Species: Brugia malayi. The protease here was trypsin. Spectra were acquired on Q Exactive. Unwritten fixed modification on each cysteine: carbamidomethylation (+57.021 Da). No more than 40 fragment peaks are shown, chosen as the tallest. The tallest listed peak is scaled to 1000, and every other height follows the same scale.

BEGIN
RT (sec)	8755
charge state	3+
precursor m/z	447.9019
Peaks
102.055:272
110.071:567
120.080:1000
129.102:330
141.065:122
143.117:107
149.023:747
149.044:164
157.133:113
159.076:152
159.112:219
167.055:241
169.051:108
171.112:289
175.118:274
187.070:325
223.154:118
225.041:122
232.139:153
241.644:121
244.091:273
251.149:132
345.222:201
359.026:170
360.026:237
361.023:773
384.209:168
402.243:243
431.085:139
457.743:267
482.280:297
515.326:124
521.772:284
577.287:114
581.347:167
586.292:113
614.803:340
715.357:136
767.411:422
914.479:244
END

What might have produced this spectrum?
LGEGAFGEVHLGR
Confidence in the match: 0.99

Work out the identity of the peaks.
102.055 [Imm-E] | 110.071 [Imm-H] | 120.080 [Imm-F] | 143.117 [a2] | 159.076 [int GE-CO] | 171.112 [b2] | 175.118 [y1] | 187.070 [int GE] | 223.154 [int HL-CO] | 232.139 [y2] | 241.644 [y4 2+] | 244.091 [int GEG] | 251.149 [int HL] | 345.222 [y3] | 384.209 [y7 2+] | 457.743 [y8 2+] | 482.280 [y4] | 521.772 [y10 2+] | 577.287 [y11-H2O 2+] | 581.347 [y5] | 586.292 [y11 2+] | 614.803 [y12 2+] | 767.411 [y7] | 914.479 [y8]